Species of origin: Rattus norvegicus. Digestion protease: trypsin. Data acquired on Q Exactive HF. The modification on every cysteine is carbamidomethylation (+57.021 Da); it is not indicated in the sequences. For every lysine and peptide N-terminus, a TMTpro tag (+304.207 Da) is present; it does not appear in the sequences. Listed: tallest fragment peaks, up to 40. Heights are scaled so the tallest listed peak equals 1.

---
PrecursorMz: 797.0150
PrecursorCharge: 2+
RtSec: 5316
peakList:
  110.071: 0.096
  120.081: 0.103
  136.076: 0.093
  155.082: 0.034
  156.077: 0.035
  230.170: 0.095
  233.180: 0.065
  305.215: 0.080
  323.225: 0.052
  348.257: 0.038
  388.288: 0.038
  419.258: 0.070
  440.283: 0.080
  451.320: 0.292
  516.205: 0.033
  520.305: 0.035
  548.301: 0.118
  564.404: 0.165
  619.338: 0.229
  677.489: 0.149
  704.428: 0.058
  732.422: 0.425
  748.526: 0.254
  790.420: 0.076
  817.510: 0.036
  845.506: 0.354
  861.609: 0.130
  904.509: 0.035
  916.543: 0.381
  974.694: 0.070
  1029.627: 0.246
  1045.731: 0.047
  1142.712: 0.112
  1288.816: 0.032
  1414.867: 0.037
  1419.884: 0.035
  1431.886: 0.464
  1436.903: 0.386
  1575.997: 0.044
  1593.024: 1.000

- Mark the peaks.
  y1 +K: 451.320
y2 +L: 564.404
y3 +L: 677.489
y4 +A: 748.526
y5 +I: 861.609
y6 +L: 974.694
y7 +A: 1045.731
b1 +N: 419.258
b2 +E: 548.301
b3 +A: 619.338
b4 +L: 732.422
b5 +I: 845.506
b6 +A: 916.543
b7 +L: 1029.627
b8 +L: 1142.712
a2: 520.305
a4: 704.428
a5: 817.510
prec: 1593.024
whole tag: 305.215

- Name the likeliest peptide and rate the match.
  - NEALIALLK 99%

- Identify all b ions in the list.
  b1, b2, b3, b4, b5, b6, b7 and b8.